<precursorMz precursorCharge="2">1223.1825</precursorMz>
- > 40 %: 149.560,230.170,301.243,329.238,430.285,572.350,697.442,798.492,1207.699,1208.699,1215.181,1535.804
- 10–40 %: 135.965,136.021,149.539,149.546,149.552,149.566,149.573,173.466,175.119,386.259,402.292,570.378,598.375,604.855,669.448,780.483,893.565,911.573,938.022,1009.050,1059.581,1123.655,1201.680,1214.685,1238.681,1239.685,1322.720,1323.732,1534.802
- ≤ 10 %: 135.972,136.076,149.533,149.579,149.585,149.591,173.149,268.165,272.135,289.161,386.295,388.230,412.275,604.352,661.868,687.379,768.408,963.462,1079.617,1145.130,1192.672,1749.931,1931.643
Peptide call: [TMT6plex]-VTPAVTIPDDK[TMT6plex]YDALVNR
Match confidence: 0.99
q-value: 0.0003
Species: Chaetomium thermophilum
Measured neutral mass: 2444.350 Da
Order not shown by the fragments: P3-A4, P8-D9, K11-Y12, A14-L15
Peaks accounted for:
imm. Y	136.08
y1	175.12
whole tag	230.17
internal-PAV	268.17
y2-NH3	272.14
y2	289.16
a1	301.24
b1	329.24
y3	388.23
a2	402.29
b2-H2O	412.28
b2	430.29
a4	570.38
y5	572.35
b4	598.38
y9 2+	661.87
a5	669.45
y6	687.38
b5	697.44
b6-H2O	780.48
b6	798.49
b7-H2O	893.57
b7	911.57
internal-PDDK[TMT6plex]YD	963.46
b9	1123.66
y8	1207.70
y8 13C	1208.70
p-NH3 2+	1214.69
p-NH3 2+ 13C	1215.18
b10	1238.68
y9	1322.72
y9 13C	1323.73
y11	1534.80
y11 13C	1535.80

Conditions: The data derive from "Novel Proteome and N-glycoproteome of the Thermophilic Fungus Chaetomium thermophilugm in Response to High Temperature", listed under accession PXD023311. Sample from Thermochaetoides thermophila. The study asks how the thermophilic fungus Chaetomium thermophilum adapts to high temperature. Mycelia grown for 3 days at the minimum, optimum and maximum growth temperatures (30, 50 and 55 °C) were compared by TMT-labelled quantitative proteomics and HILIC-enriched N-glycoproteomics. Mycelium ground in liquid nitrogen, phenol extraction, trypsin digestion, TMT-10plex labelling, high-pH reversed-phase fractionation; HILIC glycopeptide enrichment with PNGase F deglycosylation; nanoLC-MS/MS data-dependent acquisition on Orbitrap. Sample details: strain: CGMCC 3.17990; material: mycelium; medium: CCM medium; time: 3 days growth; temperature: 30, 50 and 55 °C mixed in one TMT set; fraction: 7. For digestion, trypsin was used. The spectra come from Q Exactive Plus, and fragmentation was by HCD.